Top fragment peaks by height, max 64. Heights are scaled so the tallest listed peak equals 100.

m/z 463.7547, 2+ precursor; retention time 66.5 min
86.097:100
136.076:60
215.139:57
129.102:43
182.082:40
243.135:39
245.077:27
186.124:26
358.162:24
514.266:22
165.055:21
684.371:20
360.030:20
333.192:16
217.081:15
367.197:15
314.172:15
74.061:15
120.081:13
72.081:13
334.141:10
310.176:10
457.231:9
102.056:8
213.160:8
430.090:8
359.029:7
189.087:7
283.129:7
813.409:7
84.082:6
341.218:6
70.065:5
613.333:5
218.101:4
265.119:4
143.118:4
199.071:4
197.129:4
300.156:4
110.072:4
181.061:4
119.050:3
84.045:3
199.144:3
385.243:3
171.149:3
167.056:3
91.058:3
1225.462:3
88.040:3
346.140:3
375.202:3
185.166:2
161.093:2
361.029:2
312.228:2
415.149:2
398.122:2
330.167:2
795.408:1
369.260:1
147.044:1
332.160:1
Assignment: LEAVFGKY
Match probability: 0.99
Modifications: none
Formula: C45H67N9O12
Monoisotopic mass: 925.4909 Da
Mass error: +4.2 ppm
Intensity explained: 61%
Cleavages seen: 7 of 7
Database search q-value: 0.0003
Source protein: RNA-binding motif protein, X chromosome (RBMX, P38159)
Location: 24-31
Taxon: Homo sapiens
Measured neutral mass: 925.495 Da
Ion assignments:
| m/z | ion |
|---|---|
| 72.081 | imm. V |
| 84.045 | imm. E-H2O |
| 84.082 | imm. K-NH3 |
| 86.097 | imm. L/I |
| 102.056 | imm. E |
| 120.081 | imm. F |
| 136.076 | imm. Y |
| 182.082 | y1 |
| 186.124 | int. GK |
| 215.139 | a2 |
| 243.135 | b2 |
| 300.156 | int. EAV |
| 310.176 | y2 |
| 314.172 | b3 |
| 333.192 | int. FGK |
| 367.197 | y3 |
| 375.202 | int. AVFG |
| 514.266 | y4 |
| 613.333 | y5 |
| 684.371 | y6 |
| 795.408 | y7-H2O |
| 813.409 | y7 |

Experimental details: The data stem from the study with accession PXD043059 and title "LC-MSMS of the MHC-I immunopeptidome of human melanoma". Sample from Homo sapiens. Recorded for this sample: extract: MHC class I immunoprecipitated peptides. Enzyme: none (no digestion step). Instrument of acquisition: orbitrap.